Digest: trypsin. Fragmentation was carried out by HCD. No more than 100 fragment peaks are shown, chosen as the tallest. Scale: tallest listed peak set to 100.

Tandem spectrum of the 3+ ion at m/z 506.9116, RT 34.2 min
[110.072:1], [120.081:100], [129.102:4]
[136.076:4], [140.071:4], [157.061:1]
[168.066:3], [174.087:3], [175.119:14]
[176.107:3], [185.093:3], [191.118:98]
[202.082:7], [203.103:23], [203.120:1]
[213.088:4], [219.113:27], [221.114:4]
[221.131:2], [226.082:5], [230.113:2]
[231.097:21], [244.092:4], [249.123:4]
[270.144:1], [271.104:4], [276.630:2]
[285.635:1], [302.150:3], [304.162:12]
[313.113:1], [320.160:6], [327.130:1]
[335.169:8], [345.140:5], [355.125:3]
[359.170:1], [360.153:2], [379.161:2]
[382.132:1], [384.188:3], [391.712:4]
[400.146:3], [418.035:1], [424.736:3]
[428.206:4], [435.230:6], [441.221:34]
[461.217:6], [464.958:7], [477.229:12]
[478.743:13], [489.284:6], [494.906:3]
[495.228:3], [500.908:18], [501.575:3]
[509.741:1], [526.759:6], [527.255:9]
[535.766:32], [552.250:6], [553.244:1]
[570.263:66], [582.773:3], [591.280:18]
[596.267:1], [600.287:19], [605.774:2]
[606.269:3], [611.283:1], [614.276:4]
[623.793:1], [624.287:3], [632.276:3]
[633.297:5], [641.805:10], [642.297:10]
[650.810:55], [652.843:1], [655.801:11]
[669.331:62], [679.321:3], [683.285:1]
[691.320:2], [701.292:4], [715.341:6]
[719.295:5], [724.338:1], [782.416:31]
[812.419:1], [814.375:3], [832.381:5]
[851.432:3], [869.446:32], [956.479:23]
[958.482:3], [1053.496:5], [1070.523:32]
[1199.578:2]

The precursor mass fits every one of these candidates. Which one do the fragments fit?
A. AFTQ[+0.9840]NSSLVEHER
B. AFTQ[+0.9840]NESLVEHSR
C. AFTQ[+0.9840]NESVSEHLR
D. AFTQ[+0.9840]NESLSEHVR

Selected: A, AFTQ[+0.9840]NSSLVEHER. b and y ions matched to peaks: 21 for A, 11 for B, 11 for C and 11 for D.

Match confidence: secure, 99%
Interpreted peaks:
* 110.072 = Imm-H
* 120.081 = Imm-F
* 174.087 = internal-NS-CO
* 175.119 = y(1)
* 191.118 = a(2)
* 202.082 = internal-NS
* 203.103 = internal-TQ[+0.9840]-CO
* 213.088 = internal-TQ[+0.9840]-H2O
* 219.113 = b(2)
* 221.114 = y(3)++
* 221.131 = internal-FT-CO
* 231.097 = internal-TQ[+0.9840]
* 244.092 = internal-Q[+0.9840]N
* 249.123 = internal-FT
* 276.630 = y(4)-H2O++
* 285.635 = y(4)++
* 302.150 = b(3)-H2O
* 304.162 = y(2)
* 320.160 = b(3)
* 327.130 = internal-TQ[+0.9840]N-H2O
* 335.169 = y(5)++
* 345.140 = internal-TQ[+0.9840]N
* 391.712 = y(6)++
* 435.230 = y(7)++
* 441.221 = y(3)
* 478.743 = y(8)++
* 500.908 = prec-H2O+++
* 526.759 = y(9)-H2O++
* 527.255 = y(9)-NH3++
* 535.766 = y(9)++
* 552.250 = y(4)-H2O
* 570.263 = y(4)
* 591.280 = y(10)-H2O++
* 600.287 = y(10)++
* 641.805 = y(11)-H2O++
* 642.297 = y(11)-NH3++
* 650.810 = y(11)++
* 669.331 = y(5)
* 715.341 = y(12)-H2O++
* 719.295 = b(7)-H2O
* 724.338 = y(12)++
* 782.416 = y(6)
* 832.381 = b(8)-H2O
* 851.432 = y(7)-H2O
* 869.446 = y(7)
* 956.479 = y(8)
* 1053.496 = y(9)-NH3
* 1070.523 = y(9)